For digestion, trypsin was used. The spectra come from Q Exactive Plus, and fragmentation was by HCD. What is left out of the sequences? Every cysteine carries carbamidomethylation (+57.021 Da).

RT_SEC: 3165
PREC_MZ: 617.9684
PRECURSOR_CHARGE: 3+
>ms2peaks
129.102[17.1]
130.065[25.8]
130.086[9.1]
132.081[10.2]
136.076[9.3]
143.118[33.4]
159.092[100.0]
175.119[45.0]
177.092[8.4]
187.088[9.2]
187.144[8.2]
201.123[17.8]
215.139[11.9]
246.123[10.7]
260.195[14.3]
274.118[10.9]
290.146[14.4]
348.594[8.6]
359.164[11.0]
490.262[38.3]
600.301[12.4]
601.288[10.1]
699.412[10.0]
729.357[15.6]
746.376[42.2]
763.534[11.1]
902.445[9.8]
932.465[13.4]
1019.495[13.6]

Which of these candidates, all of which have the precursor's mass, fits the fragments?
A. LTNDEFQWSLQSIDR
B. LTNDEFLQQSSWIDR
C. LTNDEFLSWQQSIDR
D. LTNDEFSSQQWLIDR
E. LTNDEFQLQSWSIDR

Selected: C, LTNDEFLSWQQSIDR. Matched ions (b and y): 4 for A, 4 for B, 7 for C, 3 for D and 4 for E.

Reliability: 99%
Assigned peaks: 159.092 (imm. W), 175.119 (y(1)+), 187.144 (a(2)+), 201.123 (int. LS), 215.139 (b(2)+), 246.123 (int. SW-CO), 274.118 (int. SW), 290.146 (y(2)+), 490.262 (y(4)+), 601.288 (y(5)-NH3+), 729.357 (y(6)-NH3+), 746.376 (y(6)+), 932.465 (y(7)+), 1019.495 (y(8)+)